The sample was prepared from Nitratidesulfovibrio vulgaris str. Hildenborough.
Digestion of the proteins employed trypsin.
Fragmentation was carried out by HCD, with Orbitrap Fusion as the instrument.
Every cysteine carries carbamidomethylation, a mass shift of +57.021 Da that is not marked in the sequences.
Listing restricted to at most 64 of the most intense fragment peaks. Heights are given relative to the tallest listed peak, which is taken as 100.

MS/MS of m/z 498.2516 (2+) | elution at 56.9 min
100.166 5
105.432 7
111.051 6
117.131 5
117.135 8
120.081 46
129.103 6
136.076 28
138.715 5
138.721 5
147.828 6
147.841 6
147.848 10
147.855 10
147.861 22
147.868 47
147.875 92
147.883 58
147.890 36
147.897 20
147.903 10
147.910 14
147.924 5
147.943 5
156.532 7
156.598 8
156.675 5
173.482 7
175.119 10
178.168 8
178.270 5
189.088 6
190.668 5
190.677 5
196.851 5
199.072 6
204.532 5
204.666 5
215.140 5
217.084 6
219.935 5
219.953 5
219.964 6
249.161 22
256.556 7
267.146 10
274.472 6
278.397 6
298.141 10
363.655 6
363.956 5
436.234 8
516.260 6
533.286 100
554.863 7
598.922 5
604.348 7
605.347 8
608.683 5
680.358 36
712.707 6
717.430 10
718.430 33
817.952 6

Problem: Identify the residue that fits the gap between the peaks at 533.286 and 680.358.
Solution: Subtraction gives 147.072, which matches the residue mass of phenylalanine (F) (147.068).

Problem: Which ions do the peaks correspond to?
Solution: 175.119 y1, 436.234 y3, 533.286 y4, 267.146 y4 2+, 680.358 y5, 217.084 b2, 516.260 y4-NH3, 199.072 b2-H2O, 298.141 b3-H2O, 189.088 a2, 120.081 imm(F)

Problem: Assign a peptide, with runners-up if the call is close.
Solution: ESVFPFNR [0.99]

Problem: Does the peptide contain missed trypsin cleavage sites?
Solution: Zero missed sites.

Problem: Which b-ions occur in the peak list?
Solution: b2.